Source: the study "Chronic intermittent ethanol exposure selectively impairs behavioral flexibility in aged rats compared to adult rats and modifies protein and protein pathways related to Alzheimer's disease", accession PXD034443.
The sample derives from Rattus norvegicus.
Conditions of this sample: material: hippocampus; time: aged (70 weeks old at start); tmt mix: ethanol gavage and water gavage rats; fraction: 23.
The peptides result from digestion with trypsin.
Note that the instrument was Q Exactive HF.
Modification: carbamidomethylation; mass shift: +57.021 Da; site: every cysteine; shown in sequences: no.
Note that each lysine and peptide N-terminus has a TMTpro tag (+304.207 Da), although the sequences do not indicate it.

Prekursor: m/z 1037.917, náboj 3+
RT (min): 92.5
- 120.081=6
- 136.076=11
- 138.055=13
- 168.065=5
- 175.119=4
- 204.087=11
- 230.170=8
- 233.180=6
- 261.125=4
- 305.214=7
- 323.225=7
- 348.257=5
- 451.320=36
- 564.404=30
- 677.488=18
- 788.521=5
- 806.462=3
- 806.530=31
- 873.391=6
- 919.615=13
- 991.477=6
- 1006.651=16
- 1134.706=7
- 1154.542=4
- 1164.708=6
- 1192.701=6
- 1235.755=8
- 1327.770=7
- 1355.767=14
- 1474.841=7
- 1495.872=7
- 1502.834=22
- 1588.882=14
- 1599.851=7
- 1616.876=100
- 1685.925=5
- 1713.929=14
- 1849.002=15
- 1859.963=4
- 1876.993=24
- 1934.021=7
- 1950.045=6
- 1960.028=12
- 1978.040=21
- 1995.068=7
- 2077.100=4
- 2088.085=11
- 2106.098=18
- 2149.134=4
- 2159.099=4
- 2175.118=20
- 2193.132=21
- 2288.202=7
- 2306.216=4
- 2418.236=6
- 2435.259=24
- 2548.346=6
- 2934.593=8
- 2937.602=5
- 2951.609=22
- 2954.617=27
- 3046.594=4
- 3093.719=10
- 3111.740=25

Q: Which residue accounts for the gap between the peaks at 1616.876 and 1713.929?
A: Gap: 97.053 | Match: proline (P) | Residue mass: 97.053

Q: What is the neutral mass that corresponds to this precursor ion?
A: 3110.729 Da, i.e. (m/z − 1.00728) × 3.

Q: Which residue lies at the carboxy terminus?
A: K, lysine.

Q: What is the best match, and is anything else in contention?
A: SITRPFSVYFNPYTQSIEILK
Match probability: 0.99

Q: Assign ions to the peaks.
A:
ion	m/z
imm F	120.081
imm Y	136.076
int(PY)	261.125
whole tag	305.214
y(1)	451.320
y(2)	564.404
y(3)	677.488
y(4)-H2O	788.521
y(4)	806.530
y(5)	919.615
y(6)	1006.651
y(7)	1134.706
a(8)	1164.708
b(8)	1192.701
y(8)	1235.755
a(9)	1327.770
b(9)	1355.767
a(10)	1474.841
y(10)	1495.872
b(10)	1502.834
a(11)	1588.882
b(11)-NH3	1599.851
b(11)	1616.876
a(12)	1685.925
b(12)	1713.929
a(13)	1849.002
b(13)-NH3	1859.963
b(13)	1876.993
a(14)	1950.045
b(14)-H2O	1960.028
b(14)	1978.040
b(15)-H2O	2088.085
b(15)	2106.098
b(16)-H2O	2175.118
b(16)	2193.132
b(17)-H2O	2288.202
b(17)	2306.216
b(18)-NH3	2418.236
b(18)	2435.259
b(19)	2548.346
p	3111.740

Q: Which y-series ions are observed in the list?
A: y1, y2, y3, y4, y5, y6, y7, y8 and y10.